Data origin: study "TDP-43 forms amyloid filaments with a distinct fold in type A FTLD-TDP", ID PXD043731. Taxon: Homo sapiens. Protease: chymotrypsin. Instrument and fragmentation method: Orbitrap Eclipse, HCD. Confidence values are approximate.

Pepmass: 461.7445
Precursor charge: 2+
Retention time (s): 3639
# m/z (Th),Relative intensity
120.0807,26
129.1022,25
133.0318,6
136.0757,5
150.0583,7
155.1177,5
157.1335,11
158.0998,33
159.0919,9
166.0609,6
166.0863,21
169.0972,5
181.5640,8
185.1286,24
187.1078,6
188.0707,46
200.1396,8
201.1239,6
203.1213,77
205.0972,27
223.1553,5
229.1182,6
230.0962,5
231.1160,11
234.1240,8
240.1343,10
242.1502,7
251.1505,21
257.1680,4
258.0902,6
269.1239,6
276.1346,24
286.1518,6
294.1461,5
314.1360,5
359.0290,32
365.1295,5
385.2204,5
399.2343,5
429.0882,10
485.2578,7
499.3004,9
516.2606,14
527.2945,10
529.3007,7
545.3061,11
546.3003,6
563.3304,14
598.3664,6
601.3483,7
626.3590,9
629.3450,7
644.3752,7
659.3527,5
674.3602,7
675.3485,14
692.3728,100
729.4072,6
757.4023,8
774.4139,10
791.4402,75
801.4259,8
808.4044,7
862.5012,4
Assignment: MVERIQF
Confidence: 99%
Theoretical neutral mass: 921.4742 Da
Error: +0.2 ppm
Share of listed intensity explained: 53%
Backbone bonds with an ion: 6 of 6
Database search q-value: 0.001
Source protein: A-kinase anchor protein 8-like (AKAP8L, Q9ULX6)
Protein positions: 383-389
Species: Homo sapiens
Precursor neutral mass: 921.474 Da
Cleavage: one end was not made by the enzyme
Assigned peaks: 120.0807: imm. F | 166.0863: y1 | 201.1239: int(VE-CO) | 203.1213: a2 | 229.1182: int(VE) | 231.1160: b2 | 242.1502: int(IQ) | 276.1346: y2-H2O | 286.1518: int(ER) | 294.1461: y2 | 385.2204: int(VER) | 399.2343: int(ERI) | 516.2606: b4 | 527.2945: int(ERIQ) | 546.3003: y4-NH3 | 563.3304: y4 | 601.3483: a5 | 629.3450: b5 | 674.3602: y5-H2O | 675.3485: y5-NH3 | 692.3728: y5 | 729.4072: a6 | 757.4023: b6 | 774.4139: y6-NH3 | 791.4402: y6